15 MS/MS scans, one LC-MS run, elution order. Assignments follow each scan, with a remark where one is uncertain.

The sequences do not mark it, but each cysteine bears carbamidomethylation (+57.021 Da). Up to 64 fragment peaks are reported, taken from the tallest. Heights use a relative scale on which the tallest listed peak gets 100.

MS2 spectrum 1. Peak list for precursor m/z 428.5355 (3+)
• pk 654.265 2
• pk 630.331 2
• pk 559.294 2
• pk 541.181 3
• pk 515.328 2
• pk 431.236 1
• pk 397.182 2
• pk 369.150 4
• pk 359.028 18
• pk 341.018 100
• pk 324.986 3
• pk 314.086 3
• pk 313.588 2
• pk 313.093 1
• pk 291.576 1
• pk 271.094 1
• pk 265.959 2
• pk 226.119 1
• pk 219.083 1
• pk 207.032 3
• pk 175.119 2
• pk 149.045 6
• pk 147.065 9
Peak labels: {"175.119": "y1 +R", "431.236": "y4 +QAG", "559.294": "y5 +Q", "630.331": "y6 +A", "541.181": "b4", "271.094": "b4(2+)", "654.265": "b5 +L"}
Peptide matches:
1. HCDQLAQQAGR, strong, 90%
Backbone bonds with an ion: 5 of 10
Order taken from the database: H1-Q4, Q8-G10

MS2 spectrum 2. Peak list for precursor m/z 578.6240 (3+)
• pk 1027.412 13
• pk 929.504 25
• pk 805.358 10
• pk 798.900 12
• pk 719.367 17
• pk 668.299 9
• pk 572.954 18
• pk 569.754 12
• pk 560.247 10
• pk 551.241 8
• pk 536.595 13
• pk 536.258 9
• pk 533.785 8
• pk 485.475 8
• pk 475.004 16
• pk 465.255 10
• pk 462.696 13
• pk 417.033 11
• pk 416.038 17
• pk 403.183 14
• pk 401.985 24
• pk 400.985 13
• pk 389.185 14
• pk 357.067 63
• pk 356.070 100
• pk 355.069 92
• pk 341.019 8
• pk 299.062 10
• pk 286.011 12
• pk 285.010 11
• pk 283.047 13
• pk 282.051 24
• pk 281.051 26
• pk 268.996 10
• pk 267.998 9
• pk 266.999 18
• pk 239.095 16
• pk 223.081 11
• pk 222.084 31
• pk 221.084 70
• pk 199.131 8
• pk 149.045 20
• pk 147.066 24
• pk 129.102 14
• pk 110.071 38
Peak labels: {"719.367": "y6", "929.504": "y8 +PI", "465.255": "y8(2+)", "533.785": "y9(2+) +H", "798.900": "y14(2+)", "668.299": "b6", "805.358": "b7 +H", "403.183": "b7(2+)", "129.102": "y1-H2O", "110.071": "Imm-H"}
Peptide matches:
1. HSSINEHPISEAERK, strong, 90%
Backbone bonds with an ion: 4 of 14
Order taken from the database: S2-E6, P8-I9, S10-K15

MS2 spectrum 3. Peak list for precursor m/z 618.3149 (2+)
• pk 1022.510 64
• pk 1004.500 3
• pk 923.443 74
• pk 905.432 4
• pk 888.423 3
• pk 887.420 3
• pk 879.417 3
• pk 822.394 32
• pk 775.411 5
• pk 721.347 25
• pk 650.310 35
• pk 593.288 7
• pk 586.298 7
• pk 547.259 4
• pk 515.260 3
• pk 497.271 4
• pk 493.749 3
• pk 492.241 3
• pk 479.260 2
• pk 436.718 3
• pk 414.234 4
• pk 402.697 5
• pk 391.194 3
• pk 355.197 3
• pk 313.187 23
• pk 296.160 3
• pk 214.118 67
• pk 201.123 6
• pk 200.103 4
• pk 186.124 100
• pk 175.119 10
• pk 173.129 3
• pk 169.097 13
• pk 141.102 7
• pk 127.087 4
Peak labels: {"175.119": "y1 +R", "391.194": "y3 +SE", "492.241": "y4 +T", "593.288": "y5 +T", "650.310": "y6 +G", "721.347": "y7 +A", "822.394": "y8 +T", "923.443": "y9 +T", "1022.510": "y10 +V", "214.118": "b2 +NV", "313.187": "b3 +V", "414.234": "b4 +T", "402.697": "y8-H2O(2+)", "905.432": "y9-H2O", "1004.500": "y10-H2O", "296.160": "b3-NH3", "497.271": "b5-H2O", "186.124": "a2", "173.129": "internal VT-CO", "201.123": "internal VT"}
Peptide matches:
1. NVVTTAGTTSER, very strong, 99%
Backbone bonds with an ion: 9 of 11
Order taken from the database: N1-V2, S10-E11

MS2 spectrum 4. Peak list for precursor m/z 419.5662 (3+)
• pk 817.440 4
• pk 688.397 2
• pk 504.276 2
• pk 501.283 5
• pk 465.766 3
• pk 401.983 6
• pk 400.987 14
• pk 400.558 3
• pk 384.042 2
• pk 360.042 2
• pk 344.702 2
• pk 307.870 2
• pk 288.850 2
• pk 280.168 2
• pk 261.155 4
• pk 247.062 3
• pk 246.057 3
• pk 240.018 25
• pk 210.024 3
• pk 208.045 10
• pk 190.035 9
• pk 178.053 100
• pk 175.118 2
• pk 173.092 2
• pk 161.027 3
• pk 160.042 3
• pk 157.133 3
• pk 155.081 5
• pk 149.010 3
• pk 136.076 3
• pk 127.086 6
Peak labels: {"261.155": "y2 +NK", "504.276": "y4 +KD", "688.397": "y6 +AI", "344.702": "y6(2+)", "817.440": "y7 +E", "465.766": "y8(2+) +I", "501.283": "y9(2+) +A", "400.558": "y11(3+) +PT", "155.081": "b2 +GP", "127.086": "a2"}
Peptide matches:
1. GPTAIEAIKDNK, strong, 90%
Backbone bonds with an ion: 8 of 11
Order taken from the database: A7-I8, K9-D10, N11-K12

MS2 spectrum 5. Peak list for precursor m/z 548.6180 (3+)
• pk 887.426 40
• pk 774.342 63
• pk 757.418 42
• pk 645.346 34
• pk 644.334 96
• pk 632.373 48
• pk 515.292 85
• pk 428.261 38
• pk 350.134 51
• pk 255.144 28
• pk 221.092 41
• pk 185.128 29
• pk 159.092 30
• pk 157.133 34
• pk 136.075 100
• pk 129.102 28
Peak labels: {"428.261": "y4", "515.292": "y5 +S", "644.334": "y6 +E", "757.418": "y7 +I", "774.342": "b7", "887.426": "b8 +L", "255.144": "y2-NH3", "136.075": "Imm-Y"}
Peptide matches:
1. AHSVTDYLIESGVPR, strong, 90%
Backbone bonds with an ion: 5 of 14
Order taken from the database: A1-Y7, G12-R15

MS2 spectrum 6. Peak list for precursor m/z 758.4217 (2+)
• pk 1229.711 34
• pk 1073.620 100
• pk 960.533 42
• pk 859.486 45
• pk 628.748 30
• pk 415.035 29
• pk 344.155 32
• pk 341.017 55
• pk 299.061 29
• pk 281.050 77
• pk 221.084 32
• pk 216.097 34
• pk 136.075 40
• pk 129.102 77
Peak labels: {"859.486": "y7", "960.533": "y8 +T", "1073.620": "y9 +L", "1229.711": "y11 +GV", "216.097": "b2 +TN", "344.155": "b4 +AG"}
Peptide matches:
1. TNAGVLTTEEIIVR, strong, 90%
Backbone bonds with an ion: 6 of 13
Order taken from the database: T1-N2, T8-R14

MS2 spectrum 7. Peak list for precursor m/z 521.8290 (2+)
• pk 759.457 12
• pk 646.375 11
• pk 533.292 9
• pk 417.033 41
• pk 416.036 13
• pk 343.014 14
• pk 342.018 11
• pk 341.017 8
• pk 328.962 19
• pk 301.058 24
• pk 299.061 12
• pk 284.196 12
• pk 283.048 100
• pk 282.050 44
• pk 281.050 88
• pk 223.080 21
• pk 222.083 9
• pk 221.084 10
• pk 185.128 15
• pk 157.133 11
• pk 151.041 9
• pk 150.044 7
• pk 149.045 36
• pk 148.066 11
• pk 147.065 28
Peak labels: {"533.292": "y5", "646.375": "y6 +L", "759.457": "y7 +L", "185.128": "b2 +LA", "284.196": "b3 +V", "157.133": "a2"}
Peptide matches:
1. LAVLLGITDK, strong, 90%
Backbone bonds with an ion: 4 of 9
Order taken from the database: L1-A2, G6-K10

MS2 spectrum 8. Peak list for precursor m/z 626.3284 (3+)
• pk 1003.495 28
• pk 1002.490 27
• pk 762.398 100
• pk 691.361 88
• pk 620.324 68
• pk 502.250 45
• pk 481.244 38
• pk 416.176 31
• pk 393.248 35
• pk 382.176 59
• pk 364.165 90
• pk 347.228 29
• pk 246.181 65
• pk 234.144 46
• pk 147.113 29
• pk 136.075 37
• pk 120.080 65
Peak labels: {"147.113": "y1 +K", "234.144": "y2 +S", "347.228": "y3 +I", "620.324": "y6 +SAD", "691.361": "y7 +A", "762.398": "y8 +A", "1002.490": "b9", "1003.495": "b9 iso1"}
Peptide matches:
1. MNKSELIDAIAASADISK, strong, 90%
Backbone bonds with an ion: 7 of 17
Order taken from the database: M1-A9, S13-D15

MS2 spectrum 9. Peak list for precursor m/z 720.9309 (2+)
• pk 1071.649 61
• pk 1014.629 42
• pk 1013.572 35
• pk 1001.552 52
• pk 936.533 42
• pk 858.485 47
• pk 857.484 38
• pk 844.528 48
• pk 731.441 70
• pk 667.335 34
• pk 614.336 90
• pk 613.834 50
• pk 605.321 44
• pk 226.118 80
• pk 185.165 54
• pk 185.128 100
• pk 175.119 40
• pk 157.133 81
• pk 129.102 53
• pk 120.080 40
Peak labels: {"175.119": "y1 +R", "731.441": "y6", "844.528": "y7 +L", "1014.629": "y9 +GL", "1071.649": "y10 +G", "185.128": "b2 +AI", "157.133": "a2"}
Peptide matches:
1. AIGQGGLLTLQTLR, strong, 90%
Backbone bonds with an ion: 6 of 13
Order taken from the database: A1-I2, G3-Q4, G6-L7, T9-L13

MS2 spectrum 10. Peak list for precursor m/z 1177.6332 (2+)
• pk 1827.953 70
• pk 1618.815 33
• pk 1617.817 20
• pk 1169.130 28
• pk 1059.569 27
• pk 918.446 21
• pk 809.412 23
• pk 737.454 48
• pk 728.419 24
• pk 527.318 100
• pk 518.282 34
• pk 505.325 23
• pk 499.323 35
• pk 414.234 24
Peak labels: {"518.282": "y4", "728.419": "y6 +PL", "1059.569": "y9 +PSF", "1617.817": "y14", "809.412": "y14(2+)", "1827.953": "y16 +PL", "414.234": "b4", "527.318": "b5 +L", "737.454": "b7 +PL", "499.323": "a5", "1169.130": "parent-NH3(2+)", "1618.815": "y14 iso1"}
Peptide matches:
1. KGEVLPLPEANFPSFPLPHHK, strong, 90%
Backbone bonds with an ion: 6 of 20
Order taken from the database: K1-V4, P6-L7, P8-F12, P13-F15, P16-L17, P18-K21

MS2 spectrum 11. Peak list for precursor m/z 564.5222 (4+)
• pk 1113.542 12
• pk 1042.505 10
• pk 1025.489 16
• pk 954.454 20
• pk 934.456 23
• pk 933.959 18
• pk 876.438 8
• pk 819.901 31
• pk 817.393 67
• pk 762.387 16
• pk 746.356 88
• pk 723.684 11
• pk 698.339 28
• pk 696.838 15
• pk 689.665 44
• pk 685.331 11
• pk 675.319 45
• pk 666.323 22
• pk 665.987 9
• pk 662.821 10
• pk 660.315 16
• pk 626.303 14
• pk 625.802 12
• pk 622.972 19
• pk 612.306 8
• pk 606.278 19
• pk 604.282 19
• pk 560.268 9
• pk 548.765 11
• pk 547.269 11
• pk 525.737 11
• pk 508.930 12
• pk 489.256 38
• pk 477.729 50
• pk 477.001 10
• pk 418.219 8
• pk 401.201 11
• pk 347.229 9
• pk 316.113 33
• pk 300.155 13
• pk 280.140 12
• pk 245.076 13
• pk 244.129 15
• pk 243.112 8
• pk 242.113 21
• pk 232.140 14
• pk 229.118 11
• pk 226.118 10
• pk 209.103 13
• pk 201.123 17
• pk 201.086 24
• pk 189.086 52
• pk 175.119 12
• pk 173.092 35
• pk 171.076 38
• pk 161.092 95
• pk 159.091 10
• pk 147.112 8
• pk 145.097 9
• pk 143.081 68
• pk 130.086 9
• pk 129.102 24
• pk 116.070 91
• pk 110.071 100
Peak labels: {"175.119": "y1 +R", "232.140": "y2 +G", "418.219": "y3 +W", "489.256": "y4 +A", "604.282": "y5 +D", "675.319": "y6 +A", "746.356": "y7 +A", "817.393": "y8 +A", "954.454": "y9 +H", "477.729": "y9(2+)", "1025.489": "y10 +A", "548.765": "y11(2+) +A", "606.278": "y12(2+) +D", "662.821": "y13(2+) +L", "698.339": "y14(2+) +A", "762.387": "y15(2+) +K", "819.901": "y16(2+) +D", "876.438": "y17(2+) +I", "933.959": "y18(2+) +D", "622.972": "y18(3+)", "665.987": "y19(3+) +E", "689.665": "y20(3+) +A", "189.086": "b2 +ST", "171.076": "b2-H2O", "242.113": "b3-H2O", "161.092": "a2", "560.268": "parent-NH3(4+)", "143.081": "internal AA", "145.097": "internal TA-CO", "173.092": "internal TA", "201.086": "internal AE", "201.123": "internal DI-CO", "209.103": "internal AH", "229.118": "internal DI", "244.129": "internal DK", "245.076": "internal ED", "280.140": "internal AAH", "300.155": "internal ALD", "316.113": "internal AED", "110.071": "Imm-H", "159.091": "Imm-W", "934.456": "y18(2+) iso1"}
Peptide matches:
1. STAEDIDKALDAAHAAADAWGR, very strong, 99%
Backbone bonds with an ion: 20 of 21
Order taken from the database: S1-T2

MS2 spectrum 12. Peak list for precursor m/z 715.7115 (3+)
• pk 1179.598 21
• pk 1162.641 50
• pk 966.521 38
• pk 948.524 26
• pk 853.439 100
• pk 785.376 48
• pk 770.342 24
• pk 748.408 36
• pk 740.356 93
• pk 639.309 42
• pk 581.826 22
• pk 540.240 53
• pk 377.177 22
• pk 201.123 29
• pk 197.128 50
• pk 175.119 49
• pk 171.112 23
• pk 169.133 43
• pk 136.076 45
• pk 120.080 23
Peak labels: {"175.119": "y1 +R", "377.177": "y3 +SD", "540.240": "y4 +Y", "639.309": "y5 +V", "740.356": "y6 +T", "853.439": "y7 +I", "966.521": "y8 +I", "1162.641": "y10 +PV", "581.826": "y10(2+)", "785.376": "b8", "1179.598": "b12", "169.133": "internal PV-CO", "171.112": "internal GL", "197.128": "internal PV", "201.123": "internal TV", "136.076": "Imm-Y"}
Peptide matches:
1. TQGQEAGLPTPVIITVYSDR, strong, 90%
Backbone bonds with an ion: 9 of 19
Order taken from the database: T1-L8, P9-T10, P11-V12, S18-D19

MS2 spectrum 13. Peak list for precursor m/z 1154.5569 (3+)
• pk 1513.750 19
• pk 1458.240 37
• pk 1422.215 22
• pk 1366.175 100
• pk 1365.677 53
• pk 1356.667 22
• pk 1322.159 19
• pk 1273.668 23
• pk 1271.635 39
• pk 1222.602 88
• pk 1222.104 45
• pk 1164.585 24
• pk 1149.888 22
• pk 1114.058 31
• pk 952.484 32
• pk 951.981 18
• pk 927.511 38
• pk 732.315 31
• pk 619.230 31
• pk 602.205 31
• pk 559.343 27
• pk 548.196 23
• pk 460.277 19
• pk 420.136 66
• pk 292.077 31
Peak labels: {"460.277": "y4", "559.343": "y5 +V", "927.511": "y9", "1273.668": "y13", "1114.058": "y21(2+)", "1164.585": "y22(2+) +T", "1222.104": "y23(2+) +D", "1271.635": "y24(2+) +V", "1322.159": "y25(2+) +T", "1365.677": "y26(2+) +S", "1422.215": "y27(2+) +L", "292.077": "b2 +CM", "420.136": "b3 +Q", "548.196": "b4 +Q", "619.230": "b5 +A", "732.315": "b6 +L", "1356.667": "y26-H2O(2+)", "602.205": "b5-NH3", "1222.602": "y23(2+) iso1", "1366.175": "y26(2+) iso1"}
Peptide matches:
1. CMQQALSTVDTPIDYLNTHGTSTPVGDVAEIK, strong, 90%
Backbone bonds with an ion: 14 of 31
Order taken from the database: C1-M2, P12-H19, G20-T23, P24-D27, A29-K32

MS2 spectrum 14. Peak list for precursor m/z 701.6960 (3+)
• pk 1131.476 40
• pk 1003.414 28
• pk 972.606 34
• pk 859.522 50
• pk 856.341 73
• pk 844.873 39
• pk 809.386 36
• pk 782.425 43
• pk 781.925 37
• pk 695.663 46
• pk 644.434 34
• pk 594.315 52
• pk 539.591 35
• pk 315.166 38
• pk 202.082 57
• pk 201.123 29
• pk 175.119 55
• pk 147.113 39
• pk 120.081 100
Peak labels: {"147.113": "y1 +K", "644.434": "y6", "859.522": "y8 +SQ", "972.606": "y9 +L", "856.341": "b7", "1003.414": "b8 +F", "1131.476": "b9 +Q", "201.123": "internal LS", "120.081": "Imm-F"}
Peptide matches:
1. ERPQDDDFQLSQALSLLK, strong, 90%
Backbone bonds with an ion: 6 of 17
Order taken from the database: E1-D7, S11-Q12, A13-L17

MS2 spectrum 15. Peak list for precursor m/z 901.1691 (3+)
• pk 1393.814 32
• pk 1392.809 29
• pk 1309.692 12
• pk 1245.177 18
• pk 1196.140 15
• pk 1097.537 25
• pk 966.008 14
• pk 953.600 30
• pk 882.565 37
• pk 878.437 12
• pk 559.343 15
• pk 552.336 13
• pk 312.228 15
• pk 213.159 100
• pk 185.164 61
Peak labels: {"559.343": "y5", "882.565": "y8 +PLI", "953.600": "y9 +A", "1392.809": "y13", "1245.177": "y24(2+)", "213.159": "b2 +VL", "312.228": "b3 +V", "1309.692": "b13", "185.164": "a2", "552.336": "internal PLIVE", "1393.814": "y13 iso1"}
Peptide matches:
1. VLVADNAAYAHALPENVAPLIVELAK, weak, 60%
2. other, weak, 40%

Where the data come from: Conditions of this sample: material: biological traces on historical clothing; extract: SDS-PAGE single band, trypsin digest. enzyme=trypsin. The data come from Orbitrap Astral.